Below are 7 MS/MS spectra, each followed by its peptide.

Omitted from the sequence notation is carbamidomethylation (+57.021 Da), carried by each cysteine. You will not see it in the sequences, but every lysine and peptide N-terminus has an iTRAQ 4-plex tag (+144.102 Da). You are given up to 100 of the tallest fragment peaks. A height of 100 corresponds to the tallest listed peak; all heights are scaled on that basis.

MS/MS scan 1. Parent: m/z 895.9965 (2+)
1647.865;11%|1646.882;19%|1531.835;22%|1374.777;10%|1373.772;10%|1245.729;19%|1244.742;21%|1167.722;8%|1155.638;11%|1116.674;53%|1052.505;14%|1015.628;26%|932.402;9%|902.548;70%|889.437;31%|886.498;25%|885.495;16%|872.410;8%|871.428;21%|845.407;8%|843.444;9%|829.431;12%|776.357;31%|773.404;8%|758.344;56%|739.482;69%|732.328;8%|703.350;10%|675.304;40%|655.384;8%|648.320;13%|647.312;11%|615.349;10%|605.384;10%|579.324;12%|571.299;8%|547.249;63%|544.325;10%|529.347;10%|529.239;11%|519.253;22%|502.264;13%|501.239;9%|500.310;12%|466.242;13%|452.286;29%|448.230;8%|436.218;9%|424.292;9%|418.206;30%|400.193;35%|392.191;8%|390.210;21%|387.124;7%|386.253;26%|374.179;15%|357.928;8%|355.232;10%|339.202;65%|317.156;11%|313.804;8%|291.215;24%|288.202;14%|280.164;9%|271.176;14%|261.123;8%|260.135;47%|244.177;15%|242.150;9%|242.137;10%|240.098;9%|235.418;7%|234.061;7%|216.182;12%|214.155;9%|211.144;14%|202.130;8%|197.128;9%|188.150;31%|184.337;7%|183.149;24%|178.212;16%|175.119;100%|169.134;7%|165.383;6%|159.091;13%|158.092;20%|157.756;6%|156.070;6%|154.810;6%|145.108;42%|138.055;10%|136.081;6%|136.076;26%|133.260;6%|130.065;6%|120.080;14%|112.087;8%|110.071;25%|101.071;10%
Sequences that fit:
1. DGTEQTIYPIQIIR [90%]
Peak labels:
ion	m/z
imm Q	101.071
imm R-NH3	112.087
imm Y	136.076
cleaved tag	145.108
y1-NH3	158.092
y1	175.119
int(PI-CO)	183.149
int(PI)	211.144
int(IQ-CO)	214.155
int(IQ)	242.150
b1	260.135
int(YP)	261.123
y2-NH3	271.176
y2	288.202
b2	317.156
int(PIQ)	339.202
int(IQI)	355.232
a3	390.210
b3-H2O	400.193
b3	418.206
int(PIQI)	452.286
int(YPIQ)	502.264
a4	519.253
b4-H2O	529.239
y4	529.347
b4	547.249
a5	647.312
b5	675.304
y6	739.482
b6-H2O	758.344
b6	776.357
b7-H2O	871.428
b7-NH3	872.410
b7	889.437
y7	902.548
y8	1015.628
b8	1052.505
y9	1116.674
y10	1244.742
y11	1373.772
y11 iso1	1374.777
y13	1531.835

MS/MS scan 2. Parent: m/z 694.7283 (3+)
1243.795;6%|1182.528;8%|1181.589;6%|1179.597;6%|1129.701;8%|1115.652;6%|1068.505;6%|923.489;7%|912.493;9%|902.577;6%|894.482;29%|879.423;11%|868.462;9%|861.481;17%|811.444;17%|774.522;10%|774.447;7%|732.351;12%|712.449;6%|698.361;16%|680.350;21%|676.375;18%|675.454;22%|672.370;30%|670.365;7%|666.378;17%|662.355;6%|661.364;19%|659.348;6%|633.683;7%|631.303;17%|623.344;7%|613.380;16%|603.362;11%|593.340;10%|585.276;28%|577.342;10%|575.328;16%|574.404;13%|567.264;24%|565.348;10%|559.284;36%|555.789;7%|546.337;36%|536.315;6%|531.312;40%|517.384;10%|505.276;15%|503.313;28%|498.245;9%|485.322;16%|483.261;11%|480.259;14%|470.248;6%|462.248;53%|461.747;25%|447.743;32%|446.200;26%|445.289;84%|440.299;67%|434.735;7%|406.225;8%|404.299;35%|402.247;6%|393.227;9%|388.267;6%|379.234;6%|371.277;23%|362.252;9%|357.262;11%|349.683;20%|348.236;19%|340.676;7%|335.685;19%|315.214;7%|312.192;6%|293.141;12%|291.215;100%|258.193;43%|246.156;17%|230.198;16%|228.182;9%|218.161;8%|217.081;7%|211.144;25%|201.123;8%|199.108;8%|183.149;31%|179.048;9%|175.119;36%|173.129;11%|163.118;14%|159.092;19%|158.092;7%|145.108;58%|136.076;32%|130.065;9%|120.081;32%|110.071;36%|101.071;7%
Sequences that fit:
1. ESHSILTPLVSLDTPGK [99%]
Peak labels:
ion	m/z
imm H	110.071
cleaved tag	145.108
a1	246.156
y1	291.215
b4(2+)	293.141
int(LTP)	312.192
b5-H2O(2+)	340.676
y2	348.236
b5(2+)	349.683
b6(2+)	406.225
y3	445.289
b7-H2O(2+)	447.743
a3	470.248
b3	498.245
b8(2+)	505.276
y4	546.337
b4-H2O	567.264
b4	585.276
y5	661.364
a5	670.365
b5-H2O	680.350
b5	698.361
y6	774.447
b6	811.444
y7	861.481
b7-H2O	894.482
b7	912.493

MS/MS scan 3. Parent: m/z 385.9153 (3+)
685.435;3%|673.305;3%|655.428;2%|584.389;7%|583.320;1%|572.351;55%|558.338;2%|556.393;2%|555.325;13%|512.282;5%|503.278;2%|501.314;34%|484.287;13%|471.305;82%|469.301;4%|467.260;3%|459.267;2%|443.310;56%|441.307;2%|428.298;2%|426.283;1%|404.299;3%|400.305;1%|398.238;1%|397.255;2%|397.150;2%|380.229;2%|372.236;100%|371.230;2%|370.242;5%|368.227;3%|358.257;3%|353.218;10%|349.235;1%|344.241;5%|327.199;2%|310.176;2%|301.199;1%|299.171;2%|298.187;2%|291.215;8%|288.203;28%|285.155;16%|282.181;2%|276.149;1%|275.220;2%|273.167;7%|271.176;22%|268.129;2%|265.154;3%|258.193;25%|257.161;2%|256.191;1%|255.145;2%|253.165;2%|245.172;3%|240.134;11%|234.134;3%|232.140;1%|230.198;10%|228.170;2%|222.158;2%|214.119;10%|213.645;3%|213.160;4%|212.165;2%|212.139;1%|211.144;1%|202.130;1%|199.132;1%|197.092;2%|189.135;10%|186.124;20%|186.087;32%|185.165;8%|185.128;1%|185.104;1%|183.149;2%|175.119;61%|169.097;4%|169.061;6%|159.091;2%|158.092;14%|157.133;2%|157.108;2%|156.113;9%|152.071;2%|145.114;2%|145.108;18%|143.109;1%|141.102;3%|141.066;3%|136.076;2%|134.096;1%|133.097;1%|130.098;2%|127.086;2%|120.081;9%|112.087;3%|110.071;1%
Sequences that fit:
1. LNVLANVIR [99%]
Peak labels:
ion	m/z
imm R-NH3	112.087
cleaved tag	145.108
y1-H2O	157.108
int(LA-CO)	157.133
y1-NH3	158.092
y1	175.119
int(LA)	185.128
int(VL-CO)	185.165
int(AN)	186.087
int(NV-CO)	186.124
int(VL)	213.160
int(NV)	214.119
a1	230.198
b1	258.193
y2-NH3	271.176
int(ANV)	285.155
y2	288.203
int(LAN)	299.171
a2	344.241
y3-NH3	370.242
b2	372.236
int(NVLA)	398.238
a3	443.310
b3	471.305
y4-NH3	484.287
y4	501.314
y5-NH3	555.325
a4	556.393
y5	572.351
b4	584.389
b5	655.428
y6	685.435

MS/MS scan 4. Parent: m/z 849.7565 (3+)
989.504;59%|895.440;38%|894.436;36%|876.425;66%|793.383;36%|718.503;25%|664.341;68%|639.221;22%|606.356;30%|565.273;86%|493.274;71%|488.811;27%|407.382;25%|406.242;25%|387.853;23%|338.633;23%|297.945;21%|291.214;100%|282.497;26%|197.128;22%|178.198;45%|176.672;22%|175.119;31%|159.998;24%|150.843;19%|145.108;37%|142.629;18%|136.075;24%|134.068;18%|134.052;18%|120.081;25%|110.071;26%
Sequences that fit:
1. EYQVETIVDTLCTNMLSDK [90%]
Peak labels:
ion	m/z
imm Y	136.075
cleaved tag	145.108
y1	291.214
y2	406.242
y3	493.274
b3	565.273
y4	606.356
b4	664.341
b5	793.383
b6-H2O	876.425
b6	894.436
b6 iso1	895.440
b7-H2O	989.504

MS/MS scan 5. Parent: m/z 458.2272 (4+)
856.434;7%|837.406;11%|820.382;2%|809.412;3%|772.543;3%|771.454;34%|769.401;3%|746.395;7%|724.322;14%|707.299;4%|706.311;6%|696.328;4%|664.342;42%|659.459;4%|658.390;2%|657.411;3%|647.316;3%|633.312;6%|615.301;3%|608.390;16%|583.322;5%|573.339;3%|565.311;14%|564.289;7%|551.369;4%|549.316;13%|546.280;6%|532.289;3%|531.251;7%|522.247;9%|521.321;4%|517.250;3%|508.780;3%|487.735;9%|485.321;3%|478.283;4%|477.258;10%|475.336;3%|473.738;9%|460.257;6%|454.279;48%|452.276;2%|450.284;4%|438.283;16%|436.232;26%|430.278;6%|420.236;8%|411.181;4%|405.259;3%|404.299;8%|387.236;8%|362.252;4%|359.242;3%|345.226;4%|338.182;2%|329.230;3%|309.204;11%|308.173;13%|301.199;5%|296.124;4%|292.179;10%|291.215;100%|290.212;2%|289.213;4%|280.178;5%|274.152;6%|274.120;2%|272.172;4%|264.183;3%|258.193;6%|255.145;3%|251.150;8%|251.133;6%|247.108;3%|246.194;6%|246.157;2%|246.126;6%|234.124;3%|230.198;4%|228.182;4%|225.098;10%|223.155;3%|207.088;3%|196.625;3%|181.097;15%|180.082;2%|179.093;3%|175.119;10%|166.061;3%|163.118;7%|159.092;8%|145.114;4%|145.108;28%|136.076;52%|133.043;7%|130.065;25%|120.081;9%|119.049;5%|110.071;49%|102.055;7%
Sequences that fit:
1. FQGSCLHSWEYK [99%]
Peak labels:
ion	m/z
imm E	102.055
imm H	110.071
imm F	120.081
imm C(cam)	133.043
imm Y	136.076
cleaved tag	145.108
imm W	159.092
int(HS-H2O)	207.088
int(LH-CO)	223.155
int(HS)	225.098
int(CL-CO)	246.126
int(LH)	251.150
a1	264.183
int(CL)	274.120
y1	291.215
b1	292.179
int(LHS)	338.182
int(CLH)	411.181
b2	420.236
y2	454.279
b3	477.258
b7(2+)	487.735
b8-H2O(2+)	522.247
b8(2+)	531.251
b4-H2O	546.280
b4	564.289
y3-H2O	565.311
y3	583.322
a5	696.328
b5-H2O	706.311
b5-NH3	707.299
b5	724.322
y4	769.401
a6	809.412
b6-NH3	820.382
b6	837.406
y5	856.434

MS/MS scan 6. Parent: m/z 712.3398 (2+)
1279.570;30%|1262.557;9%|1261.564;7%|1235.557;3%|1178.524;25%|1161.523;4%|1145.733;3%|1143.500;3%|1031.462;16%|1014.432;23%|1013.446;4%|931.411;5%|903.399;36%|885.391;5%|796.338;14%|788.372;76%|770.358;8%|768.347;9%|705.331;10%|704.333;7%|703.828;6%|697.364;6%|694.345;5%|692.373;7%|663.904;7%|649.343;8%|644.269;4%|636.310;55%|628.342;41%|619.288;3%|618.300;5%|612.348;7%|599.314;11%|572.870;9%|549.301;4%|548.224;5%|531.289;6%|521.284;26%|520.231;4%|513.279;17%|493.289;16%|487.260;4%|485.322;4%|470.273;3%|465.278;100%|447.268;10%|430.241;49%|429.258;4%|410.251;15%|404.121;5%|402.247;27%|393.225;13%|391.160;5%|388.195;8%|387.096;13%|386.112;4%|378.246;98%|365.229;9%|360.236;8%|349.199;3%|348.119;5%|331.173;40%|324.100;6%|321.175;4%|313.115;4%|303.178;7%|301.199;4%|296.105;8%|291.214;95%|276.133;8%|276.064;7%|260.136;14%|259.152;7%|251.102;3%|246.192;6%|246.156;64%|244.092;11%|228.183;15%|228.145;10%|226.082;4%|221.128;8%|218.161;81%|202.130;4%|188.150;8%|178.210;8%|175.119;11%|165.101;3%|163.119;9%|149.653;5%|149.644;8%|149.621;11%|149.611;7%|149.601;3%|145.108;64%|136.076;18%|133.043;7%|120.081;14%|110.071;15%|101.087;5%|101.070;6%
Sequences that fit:
1. TFQDCYSSK [99%]
Peak labels:
ion	m/z
imm Q	101.070
imm F	120.081
imm C(cam)	133.043
imm Y	136.076
cleaved tag	145.108
a1	218.161
int(QD)	244.092
b1	246.156
int(YS)	251.102
int(DC)	276.064
int(FQ)	276.133
y1	291.214
int(CY-CO)	296.105
int(CY)	324.100
y2-H2O	360.236
a2	365.229
y2	378.246
int(FQD)	391.160
b2	393.225
int(QDC)	404.121
y3-H2O	447.268
y3	465.278
a3	493.289
b3	521.284
b4-H2O	618.300
b4-NH3	619.288
y4	628.342
b4	636.310
prec-NH3(2+)	703.828
prec-NH3(2+) iso1	704.333
a5	768.347
y5-H2O	770.358
y5	788.372
b5	796.338
y6-H2O	885.391
y6	903.399
y7-H2O	1013.446
y7-NH3	1014.432
y7	1031.462
y8	1178.524

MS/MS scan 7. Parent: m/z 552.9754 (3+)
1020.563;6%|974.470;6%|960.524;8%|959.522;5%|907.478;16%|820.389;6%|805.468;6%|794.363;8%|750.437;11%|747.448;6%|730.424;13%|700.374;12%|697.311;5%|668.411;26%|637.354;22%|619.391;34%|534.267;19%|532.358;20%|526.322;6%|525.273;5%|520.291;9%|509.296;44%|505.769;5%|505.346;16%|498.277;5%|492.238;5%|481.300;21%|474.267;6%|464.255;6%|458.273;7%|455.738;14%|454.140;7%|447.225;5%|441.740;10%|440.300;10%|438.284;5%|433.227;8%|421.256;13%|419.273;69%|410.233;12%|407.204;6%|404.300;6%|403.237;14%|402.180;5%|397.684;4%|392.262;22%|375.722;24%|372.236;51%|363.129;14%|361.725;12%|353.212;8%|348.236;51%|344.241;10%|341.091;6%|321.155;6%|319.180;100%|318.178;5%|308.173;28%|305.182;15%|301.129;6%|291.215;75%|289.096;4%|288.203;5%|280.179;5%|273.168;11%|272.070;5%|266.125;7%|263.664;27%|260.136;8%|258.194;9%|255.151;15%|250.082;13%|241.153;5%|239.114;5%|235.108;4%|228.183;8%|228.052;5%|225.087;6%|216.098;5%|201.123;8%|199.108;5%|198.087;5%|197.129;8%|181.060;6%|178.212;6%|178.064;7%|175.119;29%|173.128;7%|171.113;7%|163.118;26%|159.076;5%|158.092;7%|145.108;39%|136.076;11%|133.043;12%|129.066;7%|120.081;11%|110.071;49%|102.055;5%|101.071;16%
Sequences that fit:
1. GAVHQLCQSLAGK [99%]
Peak labels:
ion	m/z
imm Q	101.071
imm H	110.071
int(AG)	129.066
imm C(cam)	133.043
cleaved tag	145.108
int(AV)	171.113
int(SL-CO)	173.128
int(QS-H2O)	198.087
int(SL)	201.123
int(QS)	216.098
b4(2+)	255.151
int(HQ)	266.125
b2	273.168
int(CQ)	289.096
y1	291.215
int(AVH)	308.173
b5(2+)	319.180
a3	344.241
y2	348.236
b3	372.236
b6(2+)	375.722
int(QLC)	402.180
y3	419.273
b7-NH3(2+)	447.225
b7(2+)	455.738
a4	481.300
b4	509.296
y4	532.358
y5	619.391
b5	637.354
y6-NH3	730.424
y6	747.448
b6	750.437
y7	907.478
y8	1020.563

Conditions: This sample is of Mus musculus origin. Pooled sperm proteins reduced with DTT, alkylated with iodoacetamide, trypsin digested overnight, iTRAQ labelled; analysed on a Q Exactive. Sample details: material: sperm; itraq mix: Cmtm4 knockout and wild type. Protein cleavage by trypsin. Instrument used: Q Exactive.